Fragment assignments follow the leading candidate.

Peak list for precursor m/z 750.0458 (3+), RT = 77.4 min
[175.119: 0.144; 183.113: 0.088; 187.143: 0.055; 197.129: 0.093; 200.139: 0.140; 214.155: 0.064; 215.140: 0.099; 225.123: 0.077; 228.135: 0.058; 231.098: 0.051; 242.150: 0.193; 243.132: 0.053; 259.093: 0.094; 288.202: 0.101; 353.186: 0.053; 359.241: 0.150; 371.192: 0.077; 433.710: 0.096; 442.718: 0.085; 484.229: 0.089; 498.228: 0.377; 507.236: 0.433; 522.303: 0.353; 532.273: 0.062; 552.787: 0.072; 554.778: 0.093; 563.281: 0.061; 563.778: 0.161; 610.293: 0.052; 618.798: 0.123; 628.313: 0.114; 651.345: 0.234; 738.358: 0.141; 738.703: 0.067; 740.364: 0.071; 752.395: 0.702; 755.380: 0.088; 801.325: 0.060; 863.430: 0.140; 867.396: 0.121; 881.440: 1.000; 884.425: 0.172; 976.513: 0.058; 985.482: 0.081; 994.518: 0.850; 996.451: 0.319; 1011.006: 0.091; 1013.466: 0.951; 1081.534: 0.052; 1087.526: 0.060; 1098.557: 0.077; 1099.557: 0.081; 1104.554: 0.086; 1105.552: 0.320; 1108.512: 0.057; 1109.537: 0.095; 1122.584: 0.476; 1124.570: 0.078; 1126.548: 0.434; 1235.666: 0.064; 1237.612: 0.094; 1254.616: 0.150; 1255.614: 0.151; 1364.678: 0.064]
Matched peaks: 881.440 [y7], 1013.466 [b8], 994.518 [y8], 752.395 [y6], 1122.584 [y9], 1126.548 [b9], 507.236 [b8++], 498.228 [b8-H2O++], 522.303 [y4], 1105.552 [y9-NH3], 996.451 [b8-NH3], 651.345 [y5], 242.150 [internal IQ], 884.425 [b7], 563.778 [b9++], 1255.614 [b10 isotope], 359.241 [y3], 1254.616 [b10], 175.119 [y1], 738.358 [b6-NH3], 863.430 [y7-H2O], 200.139 [a2], 618.798 [b10-H2O++], 867.396 [b7-NH3], 288.202 [y2], 433.710 [b7-H2O++], 1109.537 [b9-NH3], 259.093 [internal EE], 554.778 [b9-H2O++], 1011.006 [y16++], 755.380 [b6], 442.718 [b7++], 1099.557 [a9 isotope], 1124.570 [precursor++], 371.192 [internal EIQ], 1098.557 [a9], 552.787 [y9-H2O++], 740.364 [b12-NH3++], 1235.666 [y10], 214.155 [internal IQ-CO], 228.135 [b2], 976.513 [y8-H2O], 353.186 [internal EIQ-H2O], 231.098 [internal ET]
Ranked matches:
1. QVNRQEEEIQLETEYALR 99%
Modified residues: none
Elemental formula: C95H154N28O35
Calculated mass: 2247.1131 Da
Share of listed intensity explained: 87%
Bond coverage: 13 of 17
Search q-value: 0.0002
Protein's organism: Ramazzottius varieornatus

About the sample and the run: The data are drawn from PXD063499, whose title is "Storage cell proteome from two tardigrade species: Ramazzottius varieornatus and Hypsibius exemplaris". The study's record names Ramazzottius varieornatus and Hypsibius exemplaris. Digestion enzyme: trypsin. The instrument in this experiment was Orbitrap Exploris 480; ions were fragmented by HCD.